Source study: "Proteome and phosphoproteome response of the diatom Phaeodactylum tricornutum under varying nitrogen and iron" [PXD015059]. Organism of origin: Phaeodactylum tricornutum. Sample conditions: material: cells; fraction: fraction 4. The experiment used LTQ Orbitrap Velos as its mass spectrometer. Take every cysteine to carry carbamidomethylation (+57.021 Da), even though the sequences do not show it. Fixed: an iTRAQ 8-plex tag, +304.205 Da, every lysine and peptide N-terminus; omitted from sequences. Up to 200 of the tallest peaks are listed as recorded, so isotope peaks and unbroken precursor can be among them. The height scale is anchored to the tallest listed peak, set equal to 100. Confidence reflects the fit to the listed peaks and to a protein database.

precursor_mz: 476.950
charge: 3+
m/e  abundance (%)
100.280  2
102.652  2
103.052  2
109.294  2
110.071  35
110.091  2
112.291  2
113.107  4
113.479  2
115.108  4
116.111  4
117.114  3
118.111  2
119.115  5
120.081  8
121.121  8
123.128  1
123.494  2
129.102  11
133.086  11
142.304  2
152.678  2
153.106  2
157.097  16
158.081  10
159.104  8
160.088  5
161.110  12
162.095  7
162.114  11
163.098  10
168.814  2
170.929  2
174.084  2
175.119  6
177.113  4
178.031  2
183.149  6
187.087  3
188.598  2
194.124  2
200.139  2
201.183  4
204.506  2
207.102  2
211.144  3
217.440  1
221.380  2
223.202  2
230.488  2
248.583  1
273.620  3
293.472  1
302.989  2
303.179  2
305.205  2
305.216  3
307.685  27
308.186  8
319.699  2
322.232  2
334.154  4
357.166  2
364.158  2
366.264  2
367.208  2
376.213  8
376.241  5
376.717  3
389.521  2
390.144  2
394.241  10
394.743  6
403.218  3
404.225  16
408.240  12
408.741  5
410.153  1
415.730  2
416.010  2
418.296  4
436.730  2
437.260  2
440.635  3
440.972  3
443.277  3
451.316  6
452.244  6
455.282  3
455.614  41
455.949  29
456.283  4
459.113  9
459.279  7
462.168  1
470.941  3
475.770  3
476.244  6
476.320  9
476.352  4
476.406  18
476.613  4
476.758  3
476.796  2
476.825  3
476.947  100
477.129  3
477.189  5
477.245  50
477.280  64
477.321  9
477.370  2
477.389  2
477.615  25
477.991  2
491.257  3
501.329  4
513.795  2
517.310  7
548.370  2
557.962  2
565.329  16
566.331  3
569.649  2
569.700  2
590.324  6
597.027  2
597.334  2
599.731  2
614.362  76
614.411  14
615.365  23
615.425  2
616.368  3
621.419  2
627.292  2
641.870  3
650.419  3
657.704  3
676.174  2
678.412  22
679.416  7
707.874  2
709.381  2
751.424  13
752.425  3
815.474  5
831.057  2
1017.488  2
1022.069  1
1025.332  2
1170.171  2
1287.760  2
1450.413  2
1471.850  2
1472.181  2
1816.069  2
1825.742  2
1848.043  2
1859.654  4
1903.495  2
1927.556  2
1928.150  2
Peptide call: M(ox)ILHPLTAGR 99%
Modifications: oxidation on M1
Chemical formula: C56[13C]7H109N18[15N]O16S
Calculated monoisotopic mass: 1427.8226 Da
Bonds covered: 8 of 9
Residues whose order the peaks leave open: A8-G9
Identified fragments: precursor^3 (476.947), y6 (614.362), precursor-CH4SO^3 (455.614), imm H (110.071), precursor-CH4SO^3 isotope (455.949), y6^2 (307.685), y6 isotope (615.365), b3 (678.412), y4 (404.225), b2 (565.329), b3-CH4SO (614.411), y7 (751.424), b4^2 (408.240), y6^2 isotope (308.186), y7^2 (376.213), reporter (121.121), b3 isotope (679.416), y5 (517.310), b1 (452.244), int PL-CO (183.149), y1 (175.119), b4^2 isotope (408.741), reporter (119.115), b4 (815.474), b2-CH4SO (501.329), reporter (115.108), precursor-CH4SO^3 2nd isotope (456.283), reporter (113.107), reporter (116.111), y6 2nd isotope (616.368), int PL (211.144), reporter (117.114), a3 (650.419), precursor-H2O^3 (470.941), b2 isotope (566.331), y7^2 isotope (376.717), y7 isotope (752.425), tag ion (305.216), y3 (303.179), reporter (118.111), y7-H2O^2 (367.208), y6-NH3 (597.334)